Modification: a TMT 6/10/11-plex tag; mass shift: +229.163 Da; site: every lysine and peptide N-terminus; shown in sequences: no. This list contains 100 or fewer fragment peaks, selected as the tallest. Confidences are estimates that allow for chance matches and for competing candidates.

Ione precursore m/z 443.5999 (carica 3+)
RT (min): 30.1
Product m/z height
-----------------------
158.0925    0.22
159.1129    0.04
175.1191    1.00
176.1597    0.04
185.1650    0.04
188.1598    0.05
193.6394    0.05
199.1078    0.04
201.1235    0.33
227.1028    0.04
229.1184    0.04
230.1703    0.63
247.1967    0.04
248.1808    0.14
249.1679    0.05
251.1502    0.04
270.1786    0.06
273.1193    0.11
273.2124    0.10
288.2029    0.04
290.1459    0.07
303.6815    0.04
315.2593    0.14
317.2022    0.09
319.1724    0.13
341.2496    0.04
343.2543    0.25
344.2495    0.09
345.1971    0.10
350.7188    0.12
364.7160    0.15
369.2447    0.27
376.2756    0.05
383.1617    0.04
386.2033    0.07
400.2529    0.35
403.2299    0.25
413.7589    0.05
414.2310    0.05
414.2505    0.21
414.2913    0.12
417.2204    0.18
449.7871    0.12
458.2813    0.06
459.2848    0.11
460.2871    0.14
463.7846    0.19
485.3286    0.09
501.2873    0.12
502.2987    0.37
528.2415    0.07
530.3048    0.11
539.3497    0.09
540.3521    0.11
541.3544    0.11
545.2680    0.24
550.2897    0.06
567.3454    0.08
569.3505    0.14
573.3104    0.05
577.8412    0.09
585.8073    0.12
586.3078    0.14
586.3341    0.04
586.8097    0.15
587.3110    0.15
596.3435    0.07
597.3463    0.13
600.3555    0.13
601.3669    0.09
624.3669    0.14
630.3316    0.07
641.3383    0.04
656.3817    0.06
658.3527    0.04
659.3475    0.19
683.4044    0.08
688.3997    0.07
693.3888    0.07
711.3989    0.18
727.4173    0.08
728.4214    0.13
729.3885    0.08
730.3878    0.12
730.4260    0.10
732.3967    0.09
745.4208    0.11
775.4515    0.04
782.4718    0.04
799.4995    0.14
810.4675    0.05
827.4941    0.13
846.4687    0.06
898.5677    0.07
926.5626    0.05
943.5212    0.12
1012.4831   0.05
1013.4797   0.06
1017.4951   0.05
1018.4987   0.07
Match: RPTGSVVLDR (almost certain)
Chemical formula: C54[13C]4H102N17[15N]O17
Explained intensity: 41%
Backbone bonds with an ion: 9 of 9
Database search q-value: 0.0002
What each peak is:
175.1191,y1
230.1703,cleaved tag
502.2987,y4
403.2299,y3
158.0925,y1-NH3
414.2505,b6^2+
463.7846,b7^2+
711.3989,b5-NH3
364.7160,b5^2+
624.3669,b4-NH3
799.4995,a6
728.4214,b5
827.4941,b6
943.5212,y9
273.1193,y2-NH3
745.4208,y7
601.3669,y5
577.8412,b9^2+
727.4173,y7-H2O
567.3454,b3-NH3
290.1459,y2
898.5677,a7
386.2033,y3-NH3
688.3997,y6
846.4687,y8
810.4675,b6-NH3
926.5626,b7
193.6394,b1^2+

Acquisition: Sample from Drosophila melanogaster. Sample details: run type: fraction series; strain: w1118; material: thorax (skeletal muscle), male; mixed conditions: age 1 week and 8 weeks; fraction: 14. The proteins had been digested by trypsin. Instrument = Orbitrap Fusion; fragmentation = HCD.